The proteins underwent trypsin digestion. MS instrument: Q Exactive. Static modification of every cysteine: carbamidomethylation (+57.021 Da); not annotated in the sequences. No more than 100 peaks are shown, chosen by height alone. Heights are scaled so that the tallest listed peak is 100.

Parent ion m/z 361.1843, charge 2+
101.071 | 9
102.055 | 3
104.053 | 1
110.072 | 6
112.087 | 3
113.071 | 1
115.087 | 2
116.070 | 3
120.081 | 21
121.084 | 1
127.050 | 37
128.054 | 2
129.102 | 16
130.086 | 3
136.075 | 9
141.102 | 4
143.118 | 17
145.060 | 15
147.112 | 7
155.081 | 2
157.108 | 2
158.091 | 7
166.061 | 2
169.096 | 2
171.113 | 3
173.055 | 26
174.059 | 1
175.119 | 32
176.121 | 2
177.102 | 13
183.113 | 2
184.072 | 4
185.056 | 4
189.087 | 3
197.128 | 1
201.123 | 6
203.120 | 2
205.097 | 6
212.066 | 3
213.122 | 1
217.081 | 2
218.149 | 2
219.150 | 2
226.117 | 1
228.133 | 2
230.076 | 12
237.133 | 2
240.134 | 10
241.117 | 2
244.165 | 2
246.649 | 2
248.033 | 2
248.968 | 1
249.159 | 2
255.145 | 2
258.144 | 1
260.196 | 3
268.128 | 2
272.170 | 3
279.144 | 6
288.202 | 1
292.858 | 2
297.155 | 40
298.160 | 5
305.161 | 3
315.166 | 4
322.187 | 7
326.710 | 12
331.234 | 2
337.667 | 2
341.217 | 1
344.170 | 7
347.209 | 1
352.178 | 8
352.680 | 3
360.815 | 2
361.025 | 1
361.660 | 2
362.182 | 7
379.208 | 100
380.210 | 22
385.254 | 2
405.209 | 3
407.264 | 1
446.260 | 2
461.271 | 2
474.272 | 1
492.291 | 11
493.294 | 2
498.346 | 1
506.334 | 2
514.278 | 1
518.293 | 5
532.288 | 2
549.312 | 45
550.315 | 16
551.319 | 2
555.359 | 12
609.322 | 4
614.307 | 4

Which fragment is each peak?
112.087	immonium R-NH3
120.081	immonium F
121.084	immonium F+i
143.118	int GL-CO
145.060	a2
157.108	y1-H2O
158.091	y1-NH3
171.113	int GL
173.055	b2
174.059	b2+i
175.119	y1
176.121	y1+i
177.102	int GF-CO
205.097	int GF
212.066	b3-H2O
228.133	int GLG
230.076	b3
246.649	y4^2
305.161	y2-NH3
322.187	y2
352.178	precursor-H2O^2
352.680	precursor-H2O^2+i
379.208	y3
380.210	y3+i
492.291	y4
493.294	y4+i
532.288	y5-NH3
549.312	y5
550.315	y5+i
551.319	y5+2i

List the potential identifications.
GDGLGFR
ID confidence: 98%